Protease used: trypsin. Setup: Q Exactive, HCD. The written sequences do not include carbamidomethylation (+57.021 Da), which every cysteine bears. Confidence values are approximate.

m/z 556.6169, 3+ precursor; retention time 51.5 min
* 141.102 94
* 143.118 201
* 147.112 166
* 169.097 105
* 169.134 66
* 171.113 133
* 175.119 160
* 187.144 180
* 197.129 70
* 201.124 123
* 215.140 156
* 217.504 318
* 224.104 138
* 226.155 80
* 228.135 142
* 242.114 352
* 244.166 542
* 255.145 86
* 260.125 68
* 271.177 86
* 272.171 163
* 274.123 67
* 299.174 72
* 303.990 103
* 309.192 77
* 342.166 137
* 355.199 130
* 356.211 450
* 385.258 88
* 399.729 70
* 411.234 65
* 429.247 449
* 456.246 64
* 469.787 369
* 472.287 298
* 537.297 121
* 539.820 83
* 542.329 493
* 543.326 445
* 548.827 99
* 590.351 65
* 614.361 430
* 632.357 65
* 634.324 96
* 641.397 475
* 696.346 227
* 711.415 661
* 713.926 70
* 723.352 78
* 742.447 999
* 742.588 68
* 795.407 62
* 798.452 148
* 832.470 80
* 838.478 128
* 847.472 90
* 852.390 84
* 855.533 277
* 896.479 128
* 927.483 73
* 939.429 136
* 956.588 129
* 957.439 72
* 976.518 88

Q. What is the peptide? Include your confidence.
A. GLGAGAGAGEESPAASLPR (99%)

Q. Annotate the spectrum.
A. a2+ (143.118), b2+ (171.113), y1+ (175.119), b3+ (228.135), y2-NH3+ (255.145), a4+ (271.177), y2+ (272.171), b4+ (299.174), y7++ (356.211), y3+ (385.258), y8++ (399.729), y4+ (472.287), y5+ (543.326), y6+ (614.361), y7+ (711.415), b10-H2O+ (723.352), y8+ (798.452), b11-H2O+ (852.390), y9+ (927.483), b12-H2O+ (939.429), b12+ (957.439)

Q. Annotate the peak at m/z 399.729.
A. The signal at m/z 399.729 corresponds to y8++, namely the last 8 residues (SPAASLPR), charge 2+.

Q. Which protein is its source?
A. Membrane-associated progesterone receptor component 1 (PGRMC2, F6QJJ8), residues 103 to 121.

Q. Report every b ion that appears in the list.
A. b2, b3, b4 and b12.